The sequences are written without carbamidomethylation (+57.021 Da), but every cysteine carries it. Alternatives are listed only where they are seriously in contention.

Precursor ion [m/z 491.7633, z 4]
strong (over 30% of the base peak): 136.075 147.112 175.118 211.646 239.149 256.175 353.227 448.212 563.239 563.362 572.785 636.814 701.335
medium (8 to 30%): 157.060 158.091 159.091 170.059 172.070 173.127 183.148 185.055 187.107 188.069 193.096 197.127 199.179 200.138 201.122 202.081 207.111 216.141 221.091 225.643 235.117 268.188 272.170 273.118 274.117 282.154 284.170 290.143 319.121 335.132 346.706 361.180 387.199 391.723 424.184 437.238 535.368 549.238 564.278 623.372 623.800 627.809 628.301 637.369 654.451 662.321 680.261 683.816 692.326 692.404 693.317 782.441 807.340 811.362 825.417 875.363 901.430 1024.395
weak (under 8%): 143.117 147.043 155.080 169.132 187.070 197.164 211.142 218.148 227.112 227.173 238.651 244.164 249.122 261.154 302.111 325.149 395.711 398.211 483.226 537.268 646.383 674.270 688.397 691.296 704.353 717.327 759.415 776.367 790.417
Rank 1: VRPPLEQSRPLQDSADR (high)
PTMs: none
Molecular formula: C82H138N28O28
Monoisotopic mass: 1963.0235 Da
Error: +0.3 ppm
Backbone bonds with an ion: 13 of 16
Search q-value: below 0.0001
Organism: Sparus aurata
Neutral mass: 1963.024 Da
Labelled peaks: 175.118 (y1 +R) | 290.143 (y2 +D) | 361.180 (y3 +A) | 448.212 (y4 +S) | 563.239 (y5 +D) | 691.296 (y6 +Q) | 901.430 (y8 +PL) | 572.785 (y10(2+) +SR) | 636.814 (y11(2+) +Q) | 701.335 (y12(2+) +E) | 256.175 (b2 +VR) | 353.227 (b3 +P) | 225.643 (b4(2+) +P) | 563.362 (b5 +L) | 692.404 (b6 +E) | 346.706 (b6(2+)) | 637.369 (b11(2+)) | 158.091 (y1-17) | 273.118 (y2-17) | 674.270 (y6-17) | 627.809 (y11-18(2+)) | 628.301 (y11-17(2+)) | 692.326 (y12-18(2+)) | 239.149 (b2-17) | 535.368 (a5) | 183.148 (PL-28 internal) | 187.070 (AD internal) | 211.142 (PL internal) | 437.238 (PPLE internal)

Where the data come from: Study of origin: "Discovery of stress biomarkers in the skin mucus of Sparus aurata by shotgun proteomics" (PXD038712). The sample was sourced from Sparus aurata. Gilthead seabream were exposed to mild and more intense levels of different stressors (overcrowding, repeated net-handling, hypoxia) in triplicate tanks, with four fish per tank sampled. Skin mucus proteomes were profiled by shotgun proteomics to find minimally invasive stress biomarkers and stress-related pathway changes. The sample: material: skin mucus; treatment: repeated net-handling. Peptides were generated by digestion with trypsin. The instrument used was Q Exactive.